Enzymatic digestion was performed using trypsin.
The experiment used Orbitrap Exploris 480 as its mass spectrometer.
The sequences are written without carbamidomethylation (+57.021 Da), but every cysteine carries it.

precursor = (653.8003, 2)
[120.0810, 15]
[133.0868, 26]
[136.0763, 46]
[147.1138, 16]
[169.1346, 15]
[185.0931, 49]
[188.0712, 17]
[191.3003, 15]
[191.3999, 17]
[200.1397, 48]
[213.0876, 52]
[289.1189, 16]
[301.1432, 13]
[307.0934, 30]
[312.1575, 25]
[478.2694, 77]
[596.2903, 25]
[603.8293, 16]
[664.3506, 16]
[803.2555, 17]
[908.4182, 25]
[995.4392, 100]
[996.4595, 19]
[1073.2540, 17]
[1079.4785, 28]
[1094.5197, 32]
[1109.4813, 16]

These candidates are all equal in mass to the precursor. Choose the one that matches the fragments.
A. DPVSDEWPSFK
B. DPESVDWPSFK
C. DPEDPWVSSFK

DPVSDEWPSFK, listed as A. For the b and y ions, the match counts are 9 for A, 6 for B and 4 for C.

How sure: 0.99
Assignments:
- imm(F), 120.08
- y1, 147.11
- a2, 185.09
- b2, 213.09
- b3, 312.16
- y4, 478.27
- y10++, 596.29
- y5, 664.35
- y7, 908.42
- y8, 995.44
- y9, 1094.52